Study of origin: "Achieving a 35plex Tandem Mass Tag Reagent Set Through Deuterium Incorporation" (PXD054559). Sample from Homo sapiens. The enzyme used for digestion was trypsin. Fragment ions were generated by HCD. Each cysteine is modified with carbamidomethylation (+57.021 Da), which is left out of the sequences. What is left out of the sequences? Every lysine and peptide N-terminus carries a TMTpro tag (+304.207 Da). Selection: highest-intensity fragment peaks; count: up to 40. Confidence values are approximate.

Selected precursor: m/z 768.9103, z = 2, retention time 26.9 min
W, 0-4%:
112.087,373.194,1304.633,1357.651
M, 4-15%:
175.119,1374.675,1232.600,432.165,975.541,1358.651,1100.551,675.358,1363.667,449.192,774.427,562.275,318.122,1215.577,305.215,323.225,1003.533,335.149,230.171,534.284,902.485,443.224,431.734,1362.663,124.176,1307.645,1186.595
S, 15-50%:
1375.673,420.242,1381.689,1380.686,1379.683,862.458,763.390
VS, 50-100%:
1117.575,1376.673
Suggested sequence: N(deam)NTQVLINCR
How sure: 99%
Other possibilities: nothing close
Molecular formula: C57[13C]7H110N18[15N]2O21S
Monoisotopic mass: 1535.8051 Da
Precursor mass error: +0.6 ppm
Intensity explained: 50%
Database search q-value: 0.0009
Neutral mass: 1535.806 Da
Annotation:
112.087  Imm-R-17
175.119  y(1)
305.215  whole tag
318.122  y(2)-17
335.149  y(2)
420.242  b(1)
432.165  y(3)-17
443.224  int(NTQV)
449.192  y(3)
534.284  b(2)
562.275  y(4)
675.358  y(5)
763.390  b(4)
774.427  y(6)
862.458  b(5)
902.485  y(7)
975.541  b(6)
1003.533  y(8)
1100.551  y(9)-17
1117.575  y(9)